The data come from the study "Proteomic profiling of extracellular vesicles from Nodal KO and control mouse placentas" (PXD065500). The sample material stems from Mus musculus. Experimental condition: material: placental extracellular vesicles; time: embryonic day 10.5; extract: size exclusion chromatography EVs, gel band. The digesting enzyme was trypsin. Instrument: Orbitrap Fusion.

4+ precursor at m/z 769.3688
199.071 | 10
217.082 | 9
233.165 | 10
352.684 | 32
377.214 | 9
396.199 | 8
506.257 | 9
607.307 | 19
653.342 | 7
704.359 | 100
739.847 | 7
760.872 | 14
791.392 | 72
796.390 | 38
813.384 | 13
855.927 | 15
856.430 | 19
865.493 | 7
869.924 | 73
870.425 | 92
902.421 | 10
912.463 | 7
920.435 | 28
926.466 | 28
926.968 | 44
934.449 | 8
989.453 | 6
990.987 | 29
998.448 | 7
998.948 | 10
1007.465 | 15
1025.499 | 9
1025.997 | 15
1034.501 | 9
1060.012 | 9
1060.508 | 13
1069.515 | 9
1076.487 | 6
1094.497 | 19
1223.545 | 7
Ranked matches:
  IPAAYHLVSQGHMDAFLESSESPTETTR [almost certain, 99%]
Mods: none
Calculated mass: 3073.4451 Da
Precursor error: +0.3 ppm
Intensity explained: 86%
Backbone bonds with an ion: 14 of 27
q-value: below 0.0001
Source protein: Alpha-2-macroglobulin-P (A2m, Q6GQT1)
Protein positions: 705-732
Species: Mus musculus
Residues whose order the peaks leave open: I1-H6, L7-V8, S9-D14, T26-R28
Annotation: y6 704.359, b16²⁺ isotope 870.425, b16²⁺ 869.924, y7 791.392, b17²⁺ isotope 926.968, b15²⁺ 796.390, y6²⁺ 352.684, b18²⁺ 990.987, b17²⁺ 926.466, y8 920.435, y5 607.307, y10 1094.497, b19-NH3²⁺ 1025.997, y9 1007.465, b14²⁺ 760.872, internal-ES-H2O 199.071, y8-H2O 902.421, internal-ES 217.082, y4 506.257, b20-NH3²⁺ 1069.515, y3 377.214, b19²⁺ 1034.501, b19-H2O²⁺ 1025.499, y7²⁺ 396.199, b8 865.493, b6 653.342, y11 1223.545, y10-H2O 1076.487, y9-H2O 989.453